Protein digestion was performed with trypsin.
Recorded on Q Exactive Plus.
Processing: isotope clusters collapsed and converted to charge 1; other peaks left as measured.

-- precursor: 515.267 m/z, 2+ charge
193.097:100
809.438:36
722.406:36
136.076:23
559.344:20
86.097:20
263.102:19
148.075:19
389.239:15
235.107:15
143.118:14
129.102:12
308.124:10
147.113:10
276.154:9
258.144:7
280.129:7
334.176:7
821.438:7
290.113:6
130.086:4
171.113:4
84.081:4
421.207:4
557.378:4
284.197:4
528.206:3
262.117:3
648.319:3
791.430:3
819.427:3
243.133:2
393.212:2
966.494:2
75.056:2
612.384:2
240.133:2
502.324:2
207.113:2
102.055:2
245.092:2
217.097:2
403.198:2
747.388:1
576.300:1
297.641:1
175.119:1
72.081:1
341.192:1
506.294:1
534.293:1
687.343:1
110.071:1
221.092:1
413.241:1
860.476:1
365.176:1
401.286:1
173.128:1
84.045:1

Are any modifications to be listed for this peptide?
Yes. Modification entry: carbamidomethylation on the N-terminus.

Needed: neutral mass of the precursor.
1028.519 Da [(m/z − 1.00728) × 2].

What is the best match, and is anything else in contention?
(cam)-YSYGILEK, 0.85; alternatively none of these, 0.15

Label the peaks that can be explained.
84.045 (imm E-H2O); 84.081 (imm K-NH3); 86.097 (imm L/I); 102.055 (imm E); 129.102 (y1-H2O+); 130.086 (y1-NH3+); 136.076 (imm Y); 143.118 (int. GI-CO); 147.113 (y1+); 171.113 (int. GI); 193.097 (a1+); 221.092 (b1+); 243.133 (int. LE); 258.144 (y2-H2O+); 276.154 (y2+); 280.129 (a2+); 284.197 (int. GIL); 290.113 (b2-H2O+); 308.124 (b2+); 334.176 (int. YGI); 389.239 (y3+); 413.241 (int. GILE); 421.207 (int. SYGI); 502.324 (y4+); 528.206 (b4+); 559.344 (y5+); 722.406 (y6+); 791.430 (y7-H2O+); 809.438 (y7+)